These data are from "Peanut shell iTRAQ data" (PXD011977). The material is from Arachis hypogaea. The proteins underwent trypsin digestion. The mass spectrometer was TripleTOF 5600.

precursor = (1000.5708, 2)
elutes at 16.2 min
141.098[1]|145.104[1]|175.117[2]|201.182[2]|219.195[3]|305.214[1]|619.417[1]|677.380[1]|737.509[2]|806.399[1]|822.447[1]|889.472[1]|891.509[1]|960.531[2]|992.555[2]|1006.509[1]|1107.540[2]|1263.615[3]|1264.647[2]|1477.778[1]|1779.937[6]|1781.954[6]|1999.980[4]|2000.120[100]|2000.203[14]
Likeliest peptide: (+304.21)-K(+304.21)GVTAEEVNAAFR
Posterior probability: 90%
Formula: C74[13C]14H146N24[15N]2O26
Calculated mass: 1999.1312 Da
Mass error: -2.1 ppm
Intensity explained: 69%
Bonds covered: 5 of 12
Measured neutral mass: 1999.127 Da
Stretches of unproven order: G2-V3, A5-E7, V8-F12
Annotation:
175.117 → y1
305.214 → cleaved tag
677.380 → y6
737.509 → b1
1006.509 → y9
1107.540 → y10
1263.615 → y12
2000.120 → precursor